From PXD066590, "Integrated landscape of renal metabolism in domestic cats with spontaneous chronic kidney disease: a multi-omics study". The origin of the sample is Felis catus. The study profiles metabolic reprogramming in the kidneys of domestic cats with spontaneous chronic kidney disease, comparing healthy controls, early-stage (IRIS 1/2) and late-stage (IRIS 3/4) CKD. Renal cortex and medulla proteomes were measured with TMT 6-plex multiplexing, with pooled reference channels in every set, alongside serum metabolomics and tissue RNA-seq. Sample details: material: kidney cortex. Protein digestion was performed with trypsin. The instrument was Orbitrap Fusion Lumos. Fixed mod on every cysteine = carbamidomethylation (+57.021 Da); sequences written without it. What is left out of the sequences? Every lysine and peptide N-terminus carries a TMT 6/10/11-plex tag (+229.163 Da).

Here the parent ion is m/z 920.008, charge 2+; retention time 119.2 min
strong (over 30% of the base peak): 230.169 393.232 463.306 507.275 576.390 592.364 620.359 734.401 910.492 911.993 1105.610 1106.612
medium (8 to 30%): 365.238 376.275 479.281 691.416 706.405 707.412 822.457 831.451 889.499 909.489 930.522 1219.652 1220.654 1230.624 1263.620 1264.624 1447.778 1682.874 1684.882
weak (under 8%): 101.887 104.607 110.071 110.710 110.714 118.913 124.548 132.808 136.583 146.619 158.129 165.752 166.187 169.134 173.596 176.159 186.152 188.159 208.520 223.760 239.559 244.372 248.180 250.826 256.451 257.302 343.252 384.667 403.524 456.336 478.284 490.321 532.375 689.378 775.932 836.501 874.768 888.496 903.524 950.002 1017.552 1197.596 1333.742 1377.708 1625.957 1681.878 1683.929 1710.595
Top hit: YNINPVSMDISK (confidence 0.99)
PTMs: only the fixed ones; Theoretical neutral mass: 1838.0014 Da; Explained intensity: 59%; Backbone bonds with an ion: 11 of 11; From protein: Saccharopine dehydrogenase (NAD(+), L-glutamate-forming) (AASS, A0ABI7W0N0); Order taken from the database: none
Labelled peaks: [(230.169, "whole tag"), (365.238, "a1"), (376.275, "y1"), (393.232, "b1"), (463.306, "y2"), (479.281, "a2"), (507.275, "b2"), (576.390, "y3"), (592.364, "a3"), (620.359, "b3"), (691.416, "y4"), (706.405, "a4"), (734.401, "b4"), (822.457, "y5"), (831.451, "b5"), (909.489, "y6"), (910.492, "y6 isotope"), (930.522, "b6"), (1017.552, "b7"), (1105.610, "y8"), (1219.652, "y9"), (1263.620, "b9")]